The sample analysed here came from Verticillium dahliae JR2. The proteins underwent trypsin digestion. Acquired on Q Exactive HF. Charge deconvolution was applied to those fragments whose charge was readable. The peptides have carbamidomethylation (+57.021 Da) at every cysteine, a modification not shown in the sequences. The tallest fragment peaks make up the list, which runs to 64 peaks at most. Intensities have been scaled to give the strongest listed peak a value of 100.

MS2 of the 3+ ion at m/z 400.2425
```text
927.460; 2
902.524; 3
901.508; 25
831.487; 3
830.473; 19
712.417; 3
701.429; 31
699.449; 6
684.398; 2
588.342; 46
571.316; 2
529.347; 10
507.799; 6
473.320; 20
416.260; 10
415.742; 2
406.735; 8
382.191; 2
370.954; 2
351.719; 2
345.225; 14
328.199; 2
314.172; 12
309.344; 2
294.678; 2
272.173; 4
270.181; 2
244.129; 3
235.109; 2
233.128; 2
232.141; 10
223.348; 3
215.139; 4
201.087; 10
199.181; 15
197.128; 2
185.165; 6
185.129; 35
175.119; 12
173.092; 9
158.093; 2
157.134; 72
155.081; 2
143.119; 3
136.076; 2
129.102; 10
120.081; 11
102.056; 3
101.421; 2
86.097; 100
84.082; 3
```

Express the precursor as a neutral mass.
That works out to 1197.706 Da: (m/z − 1.00728) × 3.

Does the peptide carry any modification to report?
No, none to report.

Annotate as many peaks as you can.
immonium L/I = 86.097 | a2 = 157.134 | y5 = 588.342 | b2 = 185.129 | y6 = 701.429 | y8 = 901.508 | y4 = 473.320 | y7 = 830.473 | y3 = 345.225 | int(LAE) = 314.172 | y1 = 175.119 | y2 = 232.141 | int(AE) = 201.087 | int(AE-CO) = 173.092 | y7-H2O^2 = 406.735 | y9^2 = 507.799 | immonium K-NH3 = 84.082 | immonium E = 102.056 | int(DK) = 244.129 | y3-NH3 = 328.199 | y5^2 = 294.678 | y7^2 = 415.742 | y5-NH3 = 571.316 | y6-NH3 = 684.398 | y1-NH3 = 158.093

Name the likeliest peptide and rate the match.
  ALLAEIDKIGR | 0.99

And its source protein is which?
AMP-dependent synthetase/ligase domain-containing protein (VDGE_03940, A0A444S0X7), residues 632 to 642 (not unique: other genes encoding it, 1).

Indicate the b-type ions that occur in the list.
b2.

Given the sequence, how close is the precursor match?
The calculated m/z comes out at 400.2433, for an error of -2.0 ppm.

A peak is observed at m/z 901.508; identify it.
mz=901.508; ion=y8; description=the last 8 residues (AEIDKIGR), charge 1+